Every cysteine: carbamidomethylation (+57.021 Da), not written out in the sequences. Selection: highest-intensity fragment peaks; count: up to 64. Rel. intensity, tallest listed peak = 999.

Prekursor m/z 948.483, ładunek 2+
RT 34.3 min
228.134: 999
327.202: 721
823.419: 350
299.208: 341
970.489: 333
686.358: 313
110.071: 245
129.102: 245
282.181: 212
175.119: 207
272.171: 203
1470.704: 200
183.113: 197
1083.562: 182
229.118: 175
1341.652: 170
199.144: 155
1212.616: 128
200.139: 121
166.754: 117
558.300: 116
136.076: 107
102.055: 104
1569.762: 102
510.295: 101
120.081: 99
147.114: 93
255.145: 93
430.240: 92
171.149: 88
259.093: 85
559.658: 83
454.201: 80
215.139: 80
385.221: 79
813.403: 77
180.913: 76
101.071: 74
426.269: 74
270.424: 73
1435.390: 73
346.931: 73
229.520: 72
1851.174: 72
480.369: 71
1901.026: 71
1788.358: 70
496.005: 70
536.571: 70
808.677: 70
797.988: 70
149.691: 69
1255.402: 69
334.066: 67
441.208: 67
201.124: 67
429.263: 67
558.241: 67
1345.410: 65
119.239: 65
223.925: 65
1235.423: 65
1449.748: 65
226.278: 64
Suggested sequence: AGVVVEEELFHQQGTPR, probability 0.99
Chemical formula: C83H130N24O27 | Theoretical neutral mass: 1894.9537 Da | Matched intensity: 65% | Protein match: Lamin-B1 (LMNB1, P20700) | Position in protein: 561-577 | Precursor neutral mass: 1894.951 Da | Order taken from the database: A1-V3, G14-T15
Identified fragments: 101.071 [a2] | 102.055 [imm E] | 110.071 [imm H] | 120.081 [imm F] | 171.149 [VV-CO internal] | 175.119 [y1] | 199.144 [VV internal] | 200.139 [a3] | 201.124 [VE-CO internal] | 228.134 [b3] | 229.118 [VE internal] | 255.145 [y2-NH3] | 259.093 [EE internal] | 272.171 [y2] | 299.208 [a4] | 327.202 [b4] | 426.269 [b5] | 430.240 [y4] | 558.300 [y5] | 686.358 [y6] | 813.403 [b8] | 823.419 [y7] | 970.489 [y8] | 1083.562 [y9] | 1212.616 [y10] | 1341.652 [y11] | 1470.704 [y12] | 1569.762 [y13]

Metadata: organism=Homo sapiens. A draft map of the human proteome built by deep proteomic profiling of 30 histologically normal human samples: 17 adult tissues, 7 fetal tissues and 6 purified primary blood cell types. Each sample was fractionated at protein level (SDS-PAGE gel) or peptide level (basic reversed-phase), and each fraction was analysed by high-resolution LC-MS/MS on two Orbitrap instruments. Conditions of this sample: clinical group: histologically normal; time: adult; material: B cells; extract: basic reversed-phase peptide fractionation; method: basic reversed-phase fractionation, LTQ Orbitrap Velos; fraction: 32. MS/MS fragmentation: HCD.